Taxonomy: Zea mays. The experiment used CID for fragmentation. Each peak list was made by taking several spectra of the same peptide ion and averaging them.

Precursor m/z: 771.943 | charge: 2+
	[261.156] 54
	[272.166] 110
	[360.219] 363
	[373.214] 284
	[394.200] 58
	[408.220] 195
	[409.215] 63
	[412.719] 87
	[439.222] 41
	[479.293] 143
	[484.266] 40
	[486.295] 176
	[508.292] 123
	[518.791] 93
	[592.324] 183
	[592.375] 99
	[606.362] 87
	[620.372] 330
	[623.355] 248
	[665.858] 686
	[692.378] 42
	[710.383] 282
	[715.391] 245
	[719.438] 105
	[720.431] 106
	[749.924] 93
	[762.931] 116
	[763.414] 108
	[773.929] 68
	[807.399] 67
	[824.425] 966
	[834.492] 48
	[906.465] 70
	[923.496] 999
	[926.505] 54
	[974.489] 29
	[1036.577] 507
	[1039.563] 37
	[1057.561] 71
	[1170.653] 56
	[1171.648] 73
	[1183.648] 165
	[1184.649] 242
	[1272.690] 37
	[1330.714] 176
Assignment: IVFFLVNSHLTPR (99%)
Marked peaks: internal FL (261.156), y2 (272.166), b3 (360.219), y3 (373.214), internal VFF (394.200), internal FFL (408.220), y7++ (412.719), internal SHLT (439.222), y4 (486.295), y9++ (518.791), y10++ (592.324), a5 (592.375), b5 (620.372), y5 (623.355), y11++ (665.858), y6-H2O (692.378), y6 (710.383), y12++ (715.391), b6 (719.438), p-H2O++ (762.931), p-NH3++ (763.414), y7-NH3 (807.399), y7 (824.425), y8-NH3 (906.465), y8 (923.496), y9 (1036.577), b9-H2O (1039.563), b9 (1057.561), b10 (1170.653), b10 iso1 (1171.648), y10 (1183.648), y10 iso1 (1184.649), y11 (1330.714)